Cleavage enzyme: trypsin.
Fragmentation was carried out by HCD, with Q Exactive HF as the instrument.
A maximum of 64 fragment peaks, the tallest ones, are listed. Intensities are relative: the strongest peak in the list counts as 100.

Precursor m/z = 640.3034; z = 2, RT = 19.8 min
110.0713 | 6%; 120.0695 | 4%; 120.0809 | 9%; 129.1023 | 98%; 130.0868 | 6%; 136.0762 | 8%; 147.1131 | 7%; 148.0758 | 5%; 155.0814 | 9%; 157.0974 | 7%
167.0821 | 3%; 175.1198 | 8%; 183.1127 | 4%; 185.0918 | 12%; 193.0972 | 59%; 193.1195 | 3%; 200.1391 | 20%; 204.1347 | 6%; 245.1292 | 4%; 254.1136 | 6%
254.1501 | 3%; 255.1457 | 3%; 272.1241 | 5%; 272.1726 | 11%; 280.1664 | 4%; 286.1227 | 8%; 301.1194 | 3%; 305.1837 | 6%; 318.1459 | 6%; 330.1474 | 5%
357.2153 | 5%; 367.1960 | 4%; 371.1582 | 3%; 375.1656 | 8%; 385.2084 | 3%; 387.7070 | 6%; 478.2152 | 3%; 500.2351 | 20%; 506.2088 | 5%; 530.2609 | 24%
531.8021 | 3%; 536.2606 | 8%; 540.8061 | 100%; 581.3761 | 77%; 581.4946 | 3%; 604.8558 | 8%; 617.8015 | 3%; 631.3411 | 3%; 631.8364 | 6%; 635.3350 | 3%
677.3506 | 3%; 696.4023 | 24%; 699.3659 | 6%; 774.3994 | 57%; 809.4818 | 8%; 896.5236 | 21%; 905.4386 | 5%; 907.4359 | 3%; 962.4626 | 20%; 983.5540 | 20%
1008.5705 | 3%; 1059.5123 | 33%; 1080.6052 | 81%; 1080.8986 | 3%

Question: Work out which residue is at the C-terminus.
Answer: That is lysine (K).

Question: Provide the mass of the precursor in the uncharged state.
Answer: 1278.592 Da. Working: subtract the proton mass 1.00728 from the m/z, then multiply by 2.

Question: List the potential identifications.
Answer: (cam)-YPGMPASDVTGK, fairly high

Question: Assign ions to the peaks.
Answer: 129.10 y1-H2O; 130.09 y1-NH3; 136.08 Y immonium; 147.11 y1; 193.10 a1; 204.13 y2; 286.12 PGM internal; 305.18 y3; 318.15 b2; 371.16 PASD internal; 375.17 b3; 387.71 y8++; 478.22 a4; 506.21 b4; 530.26 y11++; 677.35 y7; 774.40 y8; 905.44 y9; 962.46 y10; 1059.51 y11

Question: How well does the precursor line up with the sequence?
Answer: The m/z calculates to 640.3030, so the error is +0.6 ppm.